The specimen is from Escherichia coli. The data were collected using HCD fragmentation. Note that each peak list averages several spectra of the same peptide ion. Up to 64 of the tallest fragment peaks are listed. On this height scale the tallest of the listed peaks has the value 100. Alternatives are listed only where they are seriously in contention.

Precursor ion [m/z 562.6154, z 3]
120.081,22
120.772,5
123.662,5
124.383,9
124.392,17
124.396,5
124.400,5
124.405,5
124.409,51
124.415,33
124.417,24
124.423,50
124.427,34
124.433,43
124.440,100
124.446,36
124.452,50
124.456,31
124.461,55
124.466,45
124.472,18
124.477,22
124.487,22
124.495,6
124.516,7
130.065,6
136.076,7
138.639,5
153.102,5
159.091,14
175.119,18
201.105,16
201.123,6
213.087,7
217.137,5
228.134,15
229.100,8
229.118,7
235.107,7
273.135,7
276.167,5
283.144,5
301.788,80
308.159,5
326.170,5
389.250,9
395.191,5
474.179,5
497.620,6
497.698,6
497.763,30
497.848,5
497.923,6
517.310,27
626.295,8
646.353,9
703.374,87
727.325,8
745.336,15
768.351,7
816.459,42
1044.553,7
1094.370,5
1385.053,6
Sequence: E(pyro)TLNWPM(ox)IGEQLTR - 99%
Modifications: cyclisation to pyroglutamate on E1 and oxidation on M7
Protein match: Histidine biosynthesis bifunctional protein HisB (hisB, P06987)
Residues: 151-164
Protein's organism: Escherichia coli
Residues whose order the peaks leave open: E1-T2, N4-W5, P6-M7
Fragment assignments:
703.374: y6
816.459: y7
517.310: y4
175.119: y1
159.091: immonium W
389.250: y3
646.353: y5
626.295: b5
213.087: b2
326.170: b3
276.167: y2
308.159: b3-H2O